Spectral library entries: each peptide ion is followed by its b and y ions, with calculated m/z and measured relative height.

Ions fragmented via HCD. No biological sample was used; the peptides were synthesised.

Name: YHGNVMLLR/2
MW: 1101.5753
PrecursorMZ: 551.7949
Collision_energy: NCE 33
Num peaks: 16
175.1190 15 y1
288.2030 2 y2
301.1295 46 b2
358.1510 5 b3
401.2871 2 y3
408.1971 1 b7++
470.2633 53 y8++
472.1939 1 b4
532.3276 7 y4
571.2623 1 b5
631.3960 5 y5
702.3028 1 b6
745.4389 13 y6
802.4604 100 y7
815.3868 1 b7
939.5193 3 y8

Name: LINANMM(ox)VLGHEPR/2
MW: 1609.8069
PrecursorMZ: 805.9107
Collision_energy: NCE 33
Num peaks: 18
175.1190 100 y1
227.1754 28 b2
272.1717 93 y2
341.2183 35 b3
401.2143 20 y3
412.2554 12 b4
538.2732 14 y4
595.2947 68 y5
600.2866 8 y10++
635.8052 8 y11++
692.8267 18 y12++
708.3787 69 y6
807.4471 38 y7
954.4825 23 y8
1085.5231 18 y9
1199.5659 29 y10
1270.6031 20 y11
1384.6460 24 y12

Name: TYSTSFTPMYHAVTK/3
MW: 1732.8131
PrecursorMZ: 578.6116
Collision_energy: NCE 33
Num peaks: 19
147.1128 12 y1
248.1605 14 y2
265.1183 25 b2
278.1661 2 y5++
347.2289 5 y3
352.1503 3 b3
359.6978 2 y6++
418.2660 11 y4
425.2180 2 y7++
473.7444 33 y8++
524.2682 8 y9++
555.3250 16 y5
718.3882 17 y6
735.3583 3 y13++
849.4287 9 y7
946.4815 100 y8
1047.5292 23 y9
1194.5975 6 y10
1281.6296 8 y11

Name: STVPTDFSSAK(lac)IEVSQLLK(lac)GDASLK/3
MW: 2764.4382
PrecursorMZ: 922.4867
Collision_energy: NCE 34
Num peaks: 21
147.1128 20 y1
189.0870 13 b2
260.1969 13 y2
288.1554 5 b3
347.2289 27 y3
385.2082 5 b4
418.2660 33 y4
452.2609 6 y8++
486.2558 5 b5
533.2930 9 y5
590.3144 100 y6
790.4305 73 y7
903.5146 67 y8
1016.5986 33 y9
1144.6572 14 y10
1193.5685 7 b11
1231.6892 47 y11
1306.6525 7 b12
1330.7577 28 y12
1459.8003 32 y13
1572.8843 5 y14

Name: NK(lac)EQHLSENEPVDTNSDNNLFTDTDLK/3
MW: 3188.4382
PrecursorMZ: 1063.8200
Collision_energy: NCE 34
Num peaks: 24
147.1128 35 y1
260.1969 41 y2
315.1663 54 b2
375.2238 12 y3
476.2715 27 y4
572.2675 13 b4
591.2985 27 y5
641.2889 15 b10++
692.3461 66 y6
709.3264 42 b5
822.4105 52 b6
839.4146 98 y7
909.4424 13 b7
952.4986 39 y8
954.9447 13 y17++
1038.4851 43 b8
1066.5415 25 y9
1152.5280 40 b9
1180.5845 28 y10
1281.5706 100 b10
1295.6113 30 y11
1382.6434 42 y12
1477.6918 16 b12
1712.7610 20 y15

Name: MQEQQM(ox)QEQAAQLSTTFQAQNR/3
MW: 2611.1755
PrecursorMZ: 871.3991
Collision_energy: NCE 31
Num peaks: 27
175.1190 44 y1
260.1064 40 b2
289.1619 8 y2
389.1489 12 b3
417.2205 24 y3
483.2436 6 y8++
488.2576 33 y4
517.2075 19 b4
583.3016 16 y10++
616.3162 58 y5
645.2661 30 b5
647.3309 16 y11++
718.3680 10 y13++
763.3846 57 y6
792.3015 6 b6
864.4323 63 y7
920.3600 16 b7
965.4799 39 y8
1049.4027 7 b8
1052.5120 100 y9
1165.5961 36 y10
1177.4612 5 b9
1248.4983 11 b10
1293.6545 19 y11
1319.5355 7 b11
1364.6917 15 y12
1647.7101 4 b14

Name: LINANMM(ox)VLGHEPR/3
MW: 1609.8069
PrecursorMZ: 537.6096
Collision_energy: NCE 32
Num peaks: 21
175.1190 51 y1
227.1754 43 b2
272.1717 100 y2
298.1510 3 y5++
341.2183 5 b3
401.2143 19 y3
404.2272 2 y7++
477.7449 6 y8++
526.2984 2 b5
543.2651 13 y9++
595.2947 51 y5
600.2866 14 y10++
635.8052 25 y11++
657.3389 1 b6
692.8267 55 y12++
708.3787 71 y6
807.4471 18 y7
903.4427 2 b8
954.4825 11 y8
1085.5231 12 y9
1199.5659 6 y10

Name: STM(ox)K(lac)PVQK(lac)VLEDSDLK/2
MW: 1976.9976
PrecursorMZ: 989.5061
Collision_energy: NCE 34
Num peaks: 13
147.1128 45 y1
189.0870 26 b2
260.1969 81 y2
336.1224 33 b3
536.2385 29 b4
577.2828 45 y5
706.3254 55 y6
732.3597 21 b6
819.4094 54 y7
918.4778 53 y8
1118.5940 31 y9
1246.6525 27 y10
1442.7737 100 y12

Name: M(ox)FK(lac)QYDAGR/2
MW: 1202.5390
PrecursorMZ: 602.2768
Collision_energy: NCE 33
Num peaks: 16
175.1190 11 y1
232.1404 9 y2
295.1111 9 b2
303.1775 59 y3
418.2045 32 y4
451.1917 2 b6++
455.2249 8 y7++
495.2272 35 b3
528.7591 2 y8++
581.2678 58 y5
623.2858 3 b4
709.3264 100 y6
786.3491 1 b5
901.3760 1 b6
909.4424 88 y7
1056.5109 23 y8

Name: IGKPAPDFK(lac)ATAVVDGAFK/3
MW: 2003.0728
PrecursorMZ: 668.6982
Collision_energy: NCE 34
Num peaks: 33
147.1128 17 y1
171.1128 9 b2
183.1128 2 y3++
294.1812 38 y2
299.2078 12 b3
365.2183 10 y3
396.2605 5 b4
422.2398 76 y4
467.2976 33 b5
513.7845 15 b9++
537.2667 52 y5
549.3031 4 b10++
564.3504 2 b6
599.8270 2 b11++
636.3351 79 y6
679.3774 19 b7
735.4036 94 y7
769.3985 6 y14++
806.4407 71 y8
826.4457 34 b8
853.4434 2 y16++
907.4883 95 y9
917.4909 4 y17++
929.4909 7 b18++
978.5255 100 y10
1026.5619 14 b9
1097.5990 15 b10
1178.6416 10 y11
1198.6466 3 b11
1269.6837 4 b12
1325.7100 2 y12
1440.7369 2 y13
1537.7897 3 y14